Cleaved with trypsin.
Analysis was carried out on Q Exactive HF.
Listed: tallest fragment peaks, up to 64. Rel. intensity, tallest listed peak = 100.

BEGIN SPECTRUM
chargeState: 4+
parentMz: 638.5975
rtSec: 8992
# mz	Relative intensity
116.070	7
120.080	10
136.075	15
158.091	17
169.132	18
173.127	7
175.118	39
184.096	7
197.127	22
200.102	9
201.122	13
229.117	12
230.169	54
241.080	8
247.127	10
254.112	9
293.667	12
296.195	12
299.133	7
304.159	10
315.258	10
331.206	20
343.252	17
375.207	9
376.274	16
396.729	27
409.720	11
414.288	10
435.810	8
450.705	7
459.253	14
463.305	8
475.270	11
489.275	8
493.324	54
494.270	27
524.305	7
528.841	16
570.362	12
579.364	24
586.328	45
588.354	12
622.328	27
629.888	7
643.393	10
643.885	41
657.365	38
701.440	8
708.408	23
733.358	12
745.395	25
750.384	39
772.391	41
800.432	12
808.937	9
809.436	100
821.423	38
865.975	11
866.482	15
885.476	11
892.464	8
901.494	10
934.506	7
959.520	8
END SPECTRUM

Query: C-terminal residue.
Arginine [R].

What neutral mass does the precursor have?
The calculation (m/z − 1.00728) × 4 returns 2550.361 Da.

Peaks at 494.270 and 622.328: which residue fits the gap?
The two peaks differ by 128.058; this matches glutamine (Q), residue mass 128.059.

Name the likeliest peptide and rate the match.
[+229.1629]-LAK[+229.1629]VDATEESDLAQQYGVR
Estimated confidence: confident

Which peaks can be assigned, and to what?
mz,ion
136.075,Imm-Y
158.091,y1-17
175.118,y1
200.102,internal-AQ
201.122,internal-DL-28
229.117,internal-DL
230.169,cleaved tag
315.258,a1
331.206,y3
343.252,b1
414.288,b2
435.810,b4(2+)
493.324,b5(2+)
494.270,y4
528.841,b6(2+)
570.362,b7-18(2+)
579.364,b7(2+)
622.328,y5
643.393,internal-AK[+229.1629]VD
643.885,b8(2+)
708.408,b9(2+)
733.358,y6-17
750.384,y6
800.432,b11-18(2+)
809.436,b11(2+)
821.423,y7
865.975,b12(2+)
866.482,b12(2+) M+1
901.494,b13(2+)
934.506,y8

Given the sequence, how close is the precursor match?
Theory gives m/z 638.5997; the error is then -3.4 ppm.

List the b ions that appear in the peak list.
b1, b2, b4, b5, b6, b7, b8, b9, b11, b12 and b13.

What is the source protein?
Protein disulfide-isomerase (P4hb, P09103, Mus musculus), residues 81 to 99; number of other genes with the same peptide: 1.

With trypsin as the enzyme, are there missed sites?
Cleavage was missed after K3, for a total of 1.